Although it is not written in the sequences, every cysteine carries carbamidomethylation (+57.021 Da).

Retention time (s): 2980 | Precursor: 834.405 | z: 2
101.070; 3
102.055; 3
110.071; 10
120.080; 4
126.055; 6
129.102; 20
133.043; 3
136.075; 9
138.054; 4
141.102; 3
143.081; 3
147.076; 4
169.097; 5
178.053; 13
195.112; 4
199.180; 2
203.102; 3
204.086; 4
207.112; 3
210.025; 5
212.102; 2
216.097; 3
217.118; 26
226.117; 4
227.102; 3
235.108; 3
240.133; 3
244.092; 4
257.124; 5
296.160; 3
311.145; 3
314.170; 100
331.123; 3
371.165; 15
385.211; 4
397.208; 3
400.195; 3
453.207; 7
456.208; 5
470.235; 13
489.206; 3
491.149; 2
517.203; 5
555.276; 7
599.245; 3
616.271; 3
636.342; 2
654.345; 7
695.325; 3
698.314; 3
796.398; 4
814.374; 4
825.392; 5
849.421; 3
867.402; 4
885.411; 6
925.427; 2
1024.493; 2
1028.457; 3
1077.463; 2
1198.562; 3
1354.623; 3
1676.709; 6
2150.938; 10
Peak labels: y3 = 314.170 | y2 = 217.118 | b4 = 371.165 | b5 = 470.235 | PAGTEV internal = 555.276 | b5-NH3 = 453.207 | b3 = 257.124 | PAGTE internal = 456.208 | PA internal = 169.097 | precursor-H2O 2+ = 825.392 | PAG internal = 226.117 | PP internal = 195.112 | y4 = 385.211 | b9 = 796.398 | y12 = 1198.562 | immonium C(cam) = 133.043 | y1-H2O = 102.055 | y3-H2O = 296.160 | b14 = 1354.623 | PA-CO internal = 141.102 | AA internal = 143.081 | b11 = 1024.493 | b10 = 925.427
Ranked matches: {"NAANVPAGTEVVCAPPT": "very high"}
Calculated mass: 1666.7985 Da; Bonds covered: 9 of 16; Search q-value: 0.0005; Protein match: Triosephosphate isomerase (Tpi1, P17751); Observed mass: 1666.795 Da

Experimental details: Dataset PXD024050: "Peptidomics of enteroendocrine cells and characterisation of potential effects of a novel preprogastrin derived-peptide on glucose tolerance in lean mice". The origin of the sample is Mus musculus. Peptidomics of mouse enteroendocrine cells (FACS-purified NeuroD1/YFP-positive cells), gastrointestinal tissue and primary intestinal culture supernatants to identify novel gut-derived peptides. Designs include regional comparison along the gut, basal versus forskolin/IBMX/glucose-stimulated secretion, and lean versus high fat diet-fed mice. Selected candidate peptides were then tested in vivo for effects on glucose tolerance. The experiment did not involve protease digestion of the sample. The spectra were recorded on Q Exactive.